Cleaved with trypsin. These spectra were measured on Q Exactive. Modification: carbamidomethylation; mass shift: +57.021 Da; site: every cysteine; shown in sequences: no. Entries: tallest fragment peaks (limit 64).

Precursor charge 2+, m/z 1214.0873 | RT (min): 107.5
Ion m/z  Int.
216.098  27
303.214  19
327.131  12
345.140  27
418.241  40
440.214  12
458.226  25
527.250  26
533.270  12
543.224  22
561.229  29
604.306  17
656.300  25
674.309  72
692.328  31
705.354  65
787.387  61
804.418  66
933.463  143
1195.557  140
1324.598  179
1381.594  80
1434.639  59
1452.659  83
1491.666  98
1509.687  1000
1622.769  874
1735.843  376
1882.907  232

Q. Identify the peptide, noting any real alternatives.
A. NTEISFILGQEFDEVTADDRK (confidence 0.99)

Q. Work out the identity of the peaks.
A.
303.214 → y2 +RK
418.241 → y3 +D
533.270 → y4 +D
604.306 → y5 +A
705.354 → y6 +T
804.418 → y7 +V
933.463 → y8 +E
1195.557 → y10 +FD
1324.598 → y11 +E
1452.659 → y12 +Q
1509.687 → y13 +G
1622.769 → y14 +L
1735.843 → y15 +I
1882.907 → y16 +F
216.098 → b2 +NT
345.140 → b3 +E
458.226 → b4 +I
692.328 → b6 +SF
1434.639 → y12-H2O
1491.666 → y13-H2O
327.131 → b3-H2O
440.214 → b4-H2O
527.250 → b5-H2O
674.309 → b6-H2O

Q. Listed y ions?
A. y2, y3, y4, y5, y6, y7, y8, y10, y11, y12, y13, y14, y15 and y16.

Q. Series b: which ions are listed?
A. b2, b3, b4 and b6.